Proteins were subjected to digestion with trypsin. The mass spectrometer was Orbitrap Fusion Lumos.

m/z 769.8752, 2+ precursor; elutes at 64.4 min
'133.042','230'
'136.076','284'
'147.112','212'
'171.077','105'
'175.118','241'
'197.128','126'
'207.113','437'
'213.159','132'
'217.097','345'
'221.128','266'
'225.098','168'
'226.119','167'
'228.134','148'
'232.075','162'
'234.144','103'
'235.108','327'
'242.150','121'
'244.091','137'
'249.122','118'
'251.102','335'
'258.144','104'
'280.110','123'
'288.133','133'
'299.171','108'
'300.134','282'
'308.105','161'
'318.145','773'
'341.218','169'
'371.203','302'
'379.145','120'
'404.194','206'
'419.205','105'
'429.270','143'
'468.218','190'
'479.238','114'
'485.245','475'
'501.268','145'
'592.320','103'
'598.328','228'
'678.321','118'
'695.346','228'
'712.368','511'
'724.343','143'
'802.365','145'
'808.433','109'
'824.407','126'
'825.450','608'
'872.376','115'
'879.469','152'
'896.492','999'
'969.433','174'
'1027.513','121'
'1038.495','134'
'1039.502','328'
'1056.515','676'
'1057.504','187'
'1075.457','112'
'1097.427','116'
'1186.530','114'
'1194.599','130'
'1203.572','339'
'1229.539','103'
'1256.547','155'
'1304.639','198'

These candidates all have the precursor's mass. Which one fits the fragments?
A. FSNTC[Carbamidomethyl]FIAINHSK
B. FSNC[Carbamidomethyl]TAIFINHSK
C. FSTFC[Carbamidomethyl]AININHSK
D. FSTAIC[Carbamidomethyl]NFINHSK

C; FSTFC[Carbamidomethyl]AININHSK. b and y ions matched: 7 for A, 7 for B, 11 for C and 8 for D.

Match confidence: 0.99
Fragment annotation:
133.042 immonium C(cam)
147.112 y1
207.113 a2
217.097 b2-H2O
221.128 internal-TF-CO
225.098 internal-HS
228.134 internal-IN
232.075 internal-C[Carbamidomethyl]A
234.144 y2
235.108 b2
249.122 internal-TF
280.110 internal-FC[Carbamidomethyl]-CO
299.171 internal-AIN
308.105 internal-FC[Carbamidomethyl]
318.145 b3-H2O
341.218 internal-INI
371.203 y3
379.145 internal-FC[Carbamidomethyl]A
468.218 y4-NH3
479.238 internal-NINH
485.245 y4
598.328 y5
695.346 y6-NH3
712.368 y6
808.433 y7-NH3
825.450 y7
879.469 y8-NH3
896.492 y8
1039.502 y9-NH3
1056.515 y9
1304.639 y11